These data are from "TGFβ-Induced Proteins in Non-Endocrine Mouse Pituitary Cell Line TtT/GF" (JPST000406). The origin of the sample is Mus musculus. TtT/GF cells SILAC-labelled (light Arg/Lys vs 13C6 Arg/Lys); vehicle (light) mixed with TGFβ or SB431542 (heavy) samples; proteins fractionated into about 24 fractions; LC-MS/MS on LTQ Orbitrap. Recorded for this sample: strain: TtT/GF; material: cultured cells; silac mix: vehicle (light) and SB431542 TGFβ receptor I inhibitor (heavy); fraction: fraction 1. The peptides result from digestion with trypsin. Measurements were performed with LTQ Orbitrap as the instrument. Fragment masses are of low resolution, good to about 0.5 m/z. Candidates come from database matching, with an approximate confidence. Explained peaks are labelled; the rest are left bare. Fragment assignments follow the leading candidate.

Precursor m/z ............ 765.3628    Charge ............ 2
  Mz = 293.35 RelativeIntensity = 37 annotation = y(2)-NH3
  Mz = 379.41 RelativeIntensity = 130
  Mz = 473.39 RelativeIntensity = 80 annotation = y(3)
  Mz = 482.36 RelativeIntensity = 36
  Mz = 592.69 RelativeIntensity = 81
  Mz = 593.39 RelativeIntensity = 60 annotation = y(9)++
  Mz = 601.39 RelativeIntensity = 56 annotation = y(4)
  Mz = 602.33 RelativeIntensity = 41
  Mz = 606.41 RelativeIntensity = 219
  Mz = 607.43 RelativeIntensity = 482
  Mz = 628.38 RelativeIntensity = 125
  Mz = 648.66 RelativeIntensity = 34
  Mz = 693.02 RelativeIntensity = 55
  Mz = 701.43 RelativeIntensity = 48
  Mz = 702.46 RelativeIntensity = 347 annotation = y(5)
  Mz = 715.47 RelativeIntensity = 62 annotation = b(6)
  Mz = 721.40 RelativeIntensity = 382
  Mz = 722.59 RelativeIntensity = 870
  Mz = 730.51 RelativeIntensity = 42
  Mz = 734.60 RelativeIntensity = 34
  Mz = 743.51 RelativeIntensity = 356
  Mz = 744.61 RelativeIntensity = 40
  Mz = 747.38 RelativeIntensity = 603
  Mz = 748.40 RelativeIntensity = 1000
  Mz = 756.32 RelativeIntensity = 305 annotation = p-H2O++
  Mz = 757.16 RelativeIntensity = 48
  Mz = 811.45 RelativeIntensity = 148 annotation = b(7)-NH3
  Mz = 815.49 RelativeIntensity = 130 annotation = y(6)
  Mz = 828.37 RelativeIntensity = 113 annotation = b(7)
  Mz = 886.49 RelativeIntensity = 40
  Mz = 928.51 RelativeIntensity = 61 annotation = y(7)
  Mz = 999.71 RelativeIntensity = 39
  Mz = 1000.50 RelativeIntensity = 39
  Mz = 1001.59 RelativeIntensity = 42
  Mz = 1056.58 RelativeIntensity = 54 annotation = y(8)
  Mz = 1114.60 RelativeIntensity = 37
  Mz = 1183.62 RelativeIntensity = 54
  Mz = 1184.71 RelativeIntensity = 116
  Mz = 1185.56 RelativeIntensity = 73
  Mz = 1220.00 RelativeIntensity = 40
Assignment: DDNEQLITQYER(+6.02), probability 0.99
Chemical formula: C57[13C]6H98N18O26
Theoretical neutral mass: 1528.7101 Da
Precursor error: +0.6 ppm
Share of listed intensity explained: 22%
Residues the ladder does not order: D1-N3, Y10-R12